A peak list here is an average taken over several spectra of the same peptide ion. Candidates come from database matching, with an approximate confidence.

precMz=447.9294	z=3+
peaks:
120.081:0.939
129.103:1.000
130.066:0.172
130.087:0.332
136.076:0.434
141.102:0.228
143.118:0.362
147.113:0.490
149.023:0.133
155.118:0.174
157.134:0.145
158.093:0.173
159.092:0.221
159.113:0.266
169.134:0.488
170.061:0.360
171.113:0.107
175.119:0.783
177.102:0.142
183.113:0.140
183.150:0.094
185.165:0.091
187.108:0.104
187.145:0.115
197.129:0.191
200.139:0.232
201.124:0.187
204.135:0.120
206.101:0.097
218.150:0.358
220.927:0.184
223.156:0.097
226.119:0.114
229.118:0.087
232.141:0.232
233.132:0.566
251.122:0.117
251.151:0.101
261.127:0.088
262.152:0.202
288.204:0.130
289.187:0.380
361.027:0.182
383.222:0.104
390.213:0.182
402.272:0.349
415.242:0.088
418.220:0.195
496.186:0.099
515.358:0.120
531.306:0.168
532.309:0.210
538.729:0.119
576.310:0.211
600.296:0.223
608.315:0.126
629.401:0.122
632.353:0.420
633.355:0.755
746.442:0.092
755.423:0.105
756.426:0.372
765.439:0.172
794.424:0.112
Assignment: K(+27.99)LADSGLNIIAAK, uncertain, 45%; else (+27.99)-KLADSGLNIIAAK, outside chance, 25%; else KLADS(+27.99)GLNIIAAK, outside chance, 25%
Positional isomers that this scan does not fully resolve.
Annotated peaks under the best match: 129.103 = a1; 130.087 = y1-NH3; 147.113 = y1; 171.113 = b3++; 200.139 = y2-H2O; 201.124 = y2-NH3; 218.150 = y2; 289.187 = y3; 402.272 = y4; 515.358 = y5; 600.296 = b6; 629.401 = y6

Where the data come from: Organism: Escherichia coli. Fragmentation: HCD.